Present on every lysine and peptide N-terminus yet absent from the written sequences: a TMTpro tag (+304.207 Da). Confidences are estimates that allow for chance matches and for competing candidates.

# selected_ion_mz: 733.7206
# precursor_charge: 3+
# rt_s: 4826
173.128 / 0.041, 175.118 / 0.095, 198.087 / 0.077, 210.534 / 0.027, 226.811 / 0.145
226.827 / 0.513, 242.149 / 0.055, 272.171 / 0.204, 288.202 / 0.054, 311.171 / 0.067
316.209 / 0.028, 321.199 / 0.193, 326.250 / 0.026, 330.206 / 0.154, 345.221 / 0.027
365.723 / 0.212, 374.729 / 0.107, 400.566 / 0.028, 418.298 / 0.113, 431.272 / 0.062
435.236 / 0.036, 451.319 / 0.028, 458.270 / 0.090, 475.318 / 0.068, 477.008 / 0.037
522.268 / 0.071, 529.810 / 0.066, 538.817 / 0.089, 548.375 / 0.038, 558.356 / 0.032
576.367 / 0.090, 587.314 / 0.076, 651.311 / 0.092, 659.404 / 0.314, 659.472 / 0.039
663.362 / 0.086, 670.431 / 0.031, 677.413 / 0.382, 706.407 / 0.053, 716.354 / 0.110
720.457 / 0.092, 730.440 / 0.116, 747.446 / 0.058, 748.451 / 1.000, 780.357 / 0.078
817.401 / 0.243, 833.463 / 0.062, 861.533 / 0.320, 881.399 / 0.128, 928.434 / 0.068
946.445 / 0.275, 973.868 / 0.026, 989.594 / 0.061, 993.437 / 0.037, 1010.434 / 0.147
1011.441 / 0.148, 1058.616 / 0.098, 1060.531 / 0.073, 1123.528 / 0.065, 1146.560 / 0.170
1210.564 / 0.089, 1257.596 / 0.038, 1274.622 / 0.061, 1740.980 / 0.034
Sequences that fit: {"IGTTAIQSIETEESM(ox)IR": 0.99}
PTMs: oxidation on M15; Molecular formula: C86[13C]7H160N22[15N]2O34S; Mass error: -1.2 ppm; Bond coverage: 16 of 16; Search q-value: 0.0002; Protein match: Protein-tyrosine phosphatase 2 (Bd1204, Q6MNP0); Location: 148-164; Species: Bdellovibrio bacteriovorus; Measured neutral mass: 2198.140 Da; Order not fixed by the main ion series: none
Fragment ions: 748.451 is b_5, 677.413 is b_4, 861.533 is b_6, 659.404 is b_4-H2O, 946.445 is y_8-CH4SO, 817.401 is y_7-CH4SO, 1146.560 is y_10-CH4SO, 1011.441 is y_8 iso1, 1010.434 is y_8, 881.399 is y_7, 730.440 is b_5-H2O, 418.298 is b_1, 716.354 is y_6-CH4SO, 1058.616 is b_8-H2O, 175.118 is y_1, 720.457 is a_5, 651.311 is y_5, 576.367 is b_3, 458.270 is y_4-CH4SO, 1210.564 is y_10, 780.357 is y_6, 587.314 is y_5-CH4SO, 522.268 is y_4, 475.318 is b_2, 1123.528 is y_9, 1274.622 is y_11-CH4SO, 989.594 is b_7, 242.149 is int. IQ, 288.202 is y_2, 548.375 is a_3, 435.236 is y_3, 558.356 is b_3-H2O

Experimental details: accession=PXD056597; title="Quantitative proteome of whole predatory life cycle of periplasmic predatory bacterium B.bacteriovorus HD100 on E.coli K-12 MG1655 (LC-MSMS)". Organism(s): Bdellovibrio bacteriovorus HD100. Recorded for this sample: strain: HD100 and K-12 MG1655; material: cell pellet; genotype: wild type; medium: Ca/HEPES buffer. Protease for the digest: trypsin. Data were collected on Orbitrap Fusion Lumos.